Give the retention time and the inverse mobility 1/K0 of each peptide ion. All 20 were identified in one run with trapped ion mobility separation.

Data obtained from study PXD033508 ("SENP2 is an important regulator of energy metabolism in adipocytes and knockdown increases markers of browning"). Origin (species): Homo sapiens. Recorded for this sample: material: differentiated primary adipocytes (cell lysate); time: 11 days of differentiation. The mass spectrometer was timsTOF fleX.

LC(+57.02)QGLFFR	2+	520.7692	42.3	0.829
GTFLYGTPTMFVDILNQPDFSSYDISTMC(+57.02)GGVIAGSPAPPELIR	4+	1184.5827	80.4	1.206
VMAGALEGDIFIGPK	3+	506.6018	52.9	0.805
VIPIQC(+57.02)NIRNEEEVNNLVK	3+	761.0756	36.5	0.951
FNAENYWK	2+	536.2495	31.4	0.842
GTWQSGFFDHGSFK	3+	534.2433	42.3	0.793
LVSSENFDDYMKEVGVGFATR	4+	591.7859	61.9	0.830
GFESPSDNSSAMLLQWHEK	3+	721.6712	43.5	0.964
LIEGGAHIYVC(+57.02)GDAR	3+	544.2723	20.6	0.796
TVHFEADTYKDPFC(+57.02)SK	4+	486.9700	29.8	0.771
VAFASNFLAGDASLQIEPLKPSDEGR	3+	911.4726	61.0	0.973
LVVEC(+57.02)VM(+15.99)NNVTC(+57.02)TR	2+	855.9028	21.2	1.036
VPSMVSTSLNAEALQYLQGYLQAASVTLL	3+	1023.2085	81.7	1.063
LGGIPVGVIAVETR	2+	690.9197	48.1	0.963
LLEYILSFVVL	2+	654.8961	82.1	0.932
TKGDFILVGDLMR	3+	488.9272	53.0	0.782
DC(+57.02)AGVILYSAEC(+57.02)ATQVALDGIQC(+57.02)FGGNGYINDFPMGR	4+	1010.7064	81.1	1.150
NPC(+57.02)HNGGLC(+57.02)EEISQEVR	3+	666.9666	26.3	0.828
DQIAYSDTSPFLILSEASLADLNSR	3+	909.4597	80.3	1.108
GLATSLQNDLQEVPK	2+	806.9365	47.2	1.089